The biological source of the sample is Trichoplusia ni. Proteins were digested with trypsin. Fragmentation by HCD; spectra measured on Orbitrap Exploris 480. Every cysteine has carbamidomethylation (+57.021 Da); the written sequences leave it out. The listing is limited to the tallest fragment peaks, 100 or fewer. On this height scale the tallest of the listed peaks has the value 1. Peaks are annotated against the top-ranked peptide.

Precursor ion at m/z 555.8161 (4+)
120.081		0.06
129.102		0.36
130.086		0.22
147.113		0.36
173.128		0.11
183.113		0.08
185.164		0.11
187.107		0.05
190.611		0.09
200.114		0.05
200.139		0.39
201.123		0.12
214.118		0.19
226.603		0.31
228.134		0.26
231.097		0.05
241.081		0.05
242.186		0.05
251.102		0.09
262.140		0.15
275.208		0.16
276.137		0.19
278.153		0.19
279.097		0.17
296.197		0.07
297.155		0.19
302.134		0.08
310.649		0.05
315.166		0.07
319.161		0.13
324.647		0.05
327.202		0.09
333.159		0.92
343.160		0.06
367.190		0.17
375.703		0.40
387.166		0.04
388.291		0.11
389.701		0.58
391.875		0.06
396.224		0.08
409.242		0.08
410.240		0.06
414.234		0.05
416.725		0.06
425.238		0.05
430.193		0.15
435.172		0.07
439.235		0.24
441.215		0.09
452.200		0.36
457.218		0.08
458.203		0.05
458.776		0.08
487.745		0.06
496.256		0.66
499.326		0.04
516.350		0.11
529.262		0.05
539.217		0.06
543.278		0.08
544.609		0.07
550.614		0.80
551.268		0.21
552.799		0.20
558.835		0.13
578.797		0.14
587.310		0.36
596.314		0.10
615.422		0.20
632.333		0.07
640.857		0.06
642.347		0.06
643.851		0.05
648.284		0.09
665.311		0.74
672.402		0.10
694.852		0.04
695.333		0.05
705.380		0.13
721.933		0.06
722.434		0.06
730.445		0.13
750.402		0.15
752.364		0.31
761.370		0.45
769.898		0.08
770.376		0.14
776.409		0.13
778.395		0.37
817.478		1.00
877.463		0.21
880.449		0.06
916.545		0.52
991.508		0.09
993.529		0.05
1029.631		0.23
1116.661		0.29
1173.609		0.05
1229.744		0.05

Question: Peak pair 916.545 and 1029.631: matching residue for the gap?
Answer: They sit 113.086 apart, and that matches leucine or isoleucine (L/I) (residue mass 113.084).

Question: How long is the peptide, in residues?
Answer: The peptide is 19 residues long.

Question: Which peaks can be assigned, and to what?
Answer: [(129.102, "y1-18"), (130.086, "y1-17"), (147.113, "y1"), (173.128, "int LS-28"), (183.113, "int LS-18"), (187.107, "int VS"), (200.114, "b1"), (200.139, "int NI-28"), (201.123, "int LS"), (214.118, "int VN"), (226.603, "b3^2"), (228.134, "int NI"), (242.186, "int IK"), (275.208, "y2"), (276.137, "b4^2"), (297.155, "int NLS-18"), (302.134, "int VSD"), (315.166, "int NLS"), (319.161, "b2-18"), (324.647, "b5-17^2"), (327.202, "int VNI"), (333.159, "b5^2"), (343.160, "int DVQ"), (388.291, "y3"), (389.701, "b6^2"), (409.242, "y7^2"), (414.234, "int VNLS"), (430.193, "int SDVQ"), (435.172, "b3-17"), (439.235, "b7^2"), (452.200, "b3"), (458.776, "y8^2"), (487.745, "b8-17^2"), (496.256, "b8^2"), (499.326, "y4-17"), (516.350, "y4"), (551.268, "b4"), (552.799, "b9^2"), (558.835, "y10^2"), (587.310, "b10-18^2"), (596.314, "b10^2"), (615.422, "y5"), (643.851, "b11-18^2"), (648.284, "b5-17"), (665.311, "b5"), (672.402, "y12^2"), (721.933, "y13^2"), (722.434, "y13^2+i"), (730.445, "y6"), (750.402, "a6"), (761.370, "b6-17"), (778.395, "b6"), (817.478, "y7"), (877.463, "b7"), (916.545, "y8"), (991.508, "b8"), (1029.631, "y9"), (1116.661, "y10"), (1173.609, "b10-18"), (1229.744, "y11")]

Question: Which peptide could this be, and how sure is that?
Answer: [Carbamyl]-RHDVNIVNLSLVSDVQIKK
How sure: 85%
Alternative assignments: -

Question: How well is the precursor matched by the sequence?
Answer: The computed m/z is 555.8169; the error is therefore -1.5 ppm.